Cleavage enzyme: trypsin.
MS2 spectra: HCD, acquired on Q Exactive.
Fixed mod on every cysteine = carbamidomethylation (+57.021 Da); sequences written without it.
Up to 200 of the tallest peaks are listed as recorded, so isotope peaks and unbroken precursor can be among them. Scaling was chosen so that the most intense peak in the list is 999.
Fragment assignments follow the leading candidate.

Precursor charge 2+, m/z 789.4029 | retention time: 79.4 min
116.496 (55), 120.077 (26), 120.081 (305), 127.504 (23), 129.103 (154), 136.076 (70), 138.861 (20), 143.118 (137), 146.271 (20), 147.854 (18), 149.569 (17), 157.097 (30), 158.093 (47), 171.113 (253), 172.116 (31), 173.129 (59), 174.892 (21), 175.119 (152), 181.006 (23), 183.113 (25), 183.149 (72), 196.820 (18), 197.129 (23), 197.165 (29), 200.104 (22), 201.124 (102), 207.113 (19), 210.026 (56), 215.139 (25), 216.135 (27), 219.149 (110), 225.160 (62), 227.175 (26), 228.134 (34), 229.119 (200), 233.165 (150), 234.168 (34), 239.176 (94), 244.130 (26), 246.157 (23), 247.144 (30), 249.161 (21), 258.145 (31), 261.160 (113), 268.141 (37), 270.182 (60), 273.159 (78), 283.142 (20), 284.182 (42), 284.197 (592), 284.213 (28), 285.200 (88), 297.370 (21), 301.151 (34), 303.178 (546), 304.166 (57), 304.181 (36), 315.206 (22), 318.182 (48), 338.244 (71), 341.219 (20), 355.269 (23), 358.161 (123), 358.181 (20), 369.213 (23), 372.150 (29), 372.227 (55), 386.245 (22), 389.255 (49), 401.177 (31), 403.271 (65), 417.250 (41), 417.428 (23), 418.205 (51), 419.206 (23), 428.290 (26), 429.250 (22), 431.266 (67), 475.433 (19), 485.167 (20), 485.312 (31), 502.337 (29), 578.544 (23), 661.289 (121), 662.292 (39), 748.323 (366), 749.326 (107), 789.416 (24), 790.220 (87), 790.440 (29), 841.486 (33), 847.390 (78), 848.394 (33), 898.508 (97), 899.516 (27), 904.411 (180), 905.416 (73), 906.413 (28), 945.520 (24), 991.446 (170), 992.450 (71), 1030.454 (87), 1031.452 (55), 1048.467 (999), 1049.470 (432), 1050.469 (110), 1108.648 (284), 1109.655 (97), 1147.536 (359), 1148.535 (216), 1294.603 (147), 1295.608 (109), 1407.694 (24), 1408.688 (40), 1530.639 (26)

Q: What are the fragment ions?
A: 120.081 = Imm-F; 129.103 = int(VG-28); 143.118 = a2; 157.097 = int(VG); 158.093 = y1-17; 171.113 = b2; 172.116 = b2 13C; 175.119 = y1; 219.149 = int(FV-28); 227.175 = int(LL); 233.165 = int(LF-28); 234.168 = int(LF-28) 13C; 244.130 = int(VGS); 246.157 = y2; 247.144 = int(FV); 261.160 = int(LF); 284.197 = b3; 285.200 = b3 13C; 301.151 = int(VGSG); 303.178 = y3; 304.166 = int(FVG); 304.181 = y3 13C; 401.177 = y4-17; 403.271 = a4; 417.250 = int(LFVG); 418.205 = y4; 419.206 = y4 13C; 431.266 = b4; 661.289 = y7; 662.292 = y7 13C; 748.323 = y8; 749.326 = y8 13C; 847.390 = y9; 848.394 = y9 13C; 904.411 = y10; 905.416 = y10 13C; 906.413 = y10 13C2; 991.446 = y11; 992.450 = y11 13C; 1030.454 = y12-18; 1031.452 = y12-18 13C; 1048.467 = y12; 1049.470 = y12 13C; 1050.469 = y12 13C2; 1147.536 = y13; 1148.535 = y13 13C; 1294.603 = y14; 1295.608 = y14 13C; 1407.694 = y15; 1408.688 = y15 13C

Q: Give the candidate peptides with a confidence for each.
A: {"GLLFVGSGVSGGEDGAR": 0.99}

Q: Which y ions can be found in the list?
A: y1, y2, y3, y4, y7, y8, y9, y10, y11, y12, y13, y14 and y15.

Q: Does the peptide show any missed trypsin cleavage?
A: There are none.